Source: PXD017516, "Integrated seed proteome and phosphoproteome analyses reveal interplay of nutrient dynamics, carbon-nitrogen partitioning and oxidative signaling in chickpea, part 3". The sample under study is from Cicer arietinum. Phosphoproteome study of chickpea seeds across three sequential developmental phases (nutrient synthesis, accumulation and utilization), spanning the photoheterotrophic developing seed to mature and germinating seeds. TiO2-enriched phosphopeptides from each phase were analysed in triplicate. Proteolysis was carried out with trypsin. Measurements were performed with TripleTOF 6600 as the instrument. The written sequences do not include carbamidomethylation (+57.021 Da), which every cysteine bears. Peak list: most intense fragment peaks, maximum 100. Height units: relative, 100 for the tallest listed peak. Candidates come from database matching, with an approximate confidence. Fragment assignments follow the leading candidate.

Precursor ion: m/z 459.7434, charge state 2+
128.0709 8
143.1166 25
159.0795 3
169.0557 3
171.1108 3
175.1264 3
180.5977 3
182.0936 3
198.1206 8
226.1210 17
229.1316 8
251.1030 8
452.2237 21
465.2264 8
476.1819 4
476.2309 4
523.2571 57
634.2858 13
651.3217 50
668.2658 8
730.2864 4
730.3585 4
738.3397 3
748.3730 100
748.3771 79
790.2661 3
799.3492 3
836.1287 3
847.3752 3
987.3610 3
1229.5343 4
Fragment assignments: 748.37 [y_6] | 523.26 [y_4] | 651.32 [y_5] | 143.12 [a_2] | 452.22 [y_3] | 634.29 [y_5-17] | 171.11 [b_2]
Best match: GLPQAYNR [0.99]
Modified residues: none
Molecular formula: C40H63N13O12
Monoisotopic mass: 917.4719 Da
Precursor error: +0.4 ppm
Intensity explained: 57%
Source protein: argininosuccinate lyase (LOC101513178, A0A1S3E7A4)
Position in protein: 371-378
Organism: Cicer arietinum
Observed mass: 917.472 Da
Stretches of unproven order: G1-L2, Y6-R8